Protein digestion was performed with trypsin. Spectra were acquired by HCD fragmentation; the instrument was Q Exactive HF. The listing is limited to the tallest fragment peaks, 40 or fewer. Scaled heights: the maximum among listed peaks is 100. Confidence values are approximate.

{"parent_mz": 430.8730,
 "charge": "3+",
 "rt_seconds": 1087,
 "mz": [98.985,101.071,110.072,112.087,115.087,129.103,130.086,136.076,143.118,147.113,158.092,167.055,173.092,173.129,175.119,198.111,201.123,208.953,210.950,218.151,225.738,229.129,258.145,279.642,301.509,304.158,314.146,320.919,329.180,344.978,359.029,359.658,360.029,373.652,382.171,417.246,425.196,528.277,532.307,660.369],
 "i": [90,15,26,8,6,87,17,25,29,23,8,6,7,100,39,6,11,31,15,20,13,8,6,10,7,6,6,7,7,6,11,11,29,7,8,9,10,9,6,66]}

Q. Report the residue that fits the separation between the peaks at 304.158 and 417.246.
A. The gap comes to 113.088. The residue that fits is leucine or isoleucine (L/I), residue mass 113.084.

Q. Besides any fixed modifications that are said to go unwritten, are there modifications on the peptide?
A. Yes: carbamidomethylation on C5.

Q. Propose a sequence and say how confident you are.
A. HREYC[Carbamidomethyl]QIER
Match confidence: secure
Next best: -

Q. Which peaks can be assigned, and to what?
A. 175.12 = y1; 110.07 = imm H; 136.08 = imm Y; 101.07 = imm Q; 425.20 = prec-NH3+++; 528.28 = y4-NH3; 417.25 = y3; 112.09 = imm R-NH3; 158.09 = y1-NH3; 373.65 = b5++; 304.16 = y2
Probably mixed in: TVGAGQVTK, 2+, precursor 430.75. Ions: 147.11 = y1; 201.12 = b2; 258.15 = b3; 329.18 = b4; 532.31 = y5; 660.37 = y7